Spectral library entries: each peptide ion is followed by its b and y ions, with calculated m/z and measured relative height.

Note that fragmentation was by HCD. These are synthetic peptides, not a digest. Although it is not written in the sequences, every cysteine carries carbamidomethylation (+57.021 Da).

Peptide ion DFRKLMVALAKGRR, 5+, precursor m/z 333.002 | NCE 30
175.119   48 (y1)
258.672   28 (y4^2)
294.190   100 (y5^2)
350.732   53 (y6^2)
386.251   35 (y7^2)
388.242   11 (y3)
435.785   17 (y8^2)
501.305   6 (y9^2)
660.383   7 (b5)

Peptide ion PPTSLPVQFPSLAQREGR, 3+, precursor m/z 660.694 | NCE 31
175.119   6 (y1)
181.095   2 (y3^2)
195.113   4 (b2)
232.140   8 (y2)
296.160   4 (b3)
383.193   7 (b4)
496.277   14 (b5)
507.278   5 (y9^2)
580.812   6 (y10^2)
644.841   7 (y11^2)
645.343   4 (y5)
694.376   3 (y12^2)
716.380   1 (y6)
742.902   100 (y13^2)
799.444   10 (y14^2)
820.456   3 (b8)
842.960   28 (y15^2)
874.970   5 (b16^2)
893.484   24 (y16^2)
942.010   37 (y17^2)
967.525   2 (b9)
1013.549   3 (y9)

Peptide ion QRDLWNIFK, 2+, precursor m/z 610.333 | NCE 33
147.113   60 (y1)
294.181   69 (y2)
407.204   29 (b6^2)
407.265   5 (y3)
513.278   8 (b4)
699.357   25 (b5)
813.400   100 (b6)
926.484   52 (b7)
1073.553   23 (b8)

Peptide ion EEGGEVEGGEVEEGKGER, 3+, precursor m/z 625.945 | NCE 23
175.119   1 (y1)
259.092   8 (b2)
273.653   1 (y5^2)
316.114   1 (b3)
338.175   1 (y6^2)
361.183   1 (y3)
373.135   1 (b4)
402.696   1 (y7^2)
452.230   3 (y8^2)
502.178   1 (b5)
516.751   2 (y9^2)
545.262   6 (y10^2)
546.299   1 (y5)
573.773   60 (y11^2)
601.246   2 (b6)
638.294   100 (y12^2)
675.342   1 (y6)
687.828   77 (y13^2)
730.289   1 (b7)
752.350   11 (y14^2)
780.860   6 (y15^2)
804.385   1 (y7)
809.371   42 (y16^2)
873.892   1 (y17^2)
903.453   1 (y8)
1146.539   1 (y11)

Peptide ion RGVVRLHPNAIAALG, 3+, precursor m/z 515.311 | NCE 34
189.123   26 (y2)
260.160   1 (y3)
331.198   1 (y4)
409.759   6 (b7^2)
550.825   48 (b10^2)
607.367   37 (b11^2)
642.886   98 (b12^2)
678.405   100 (b13^2)
818.511   1 (b7)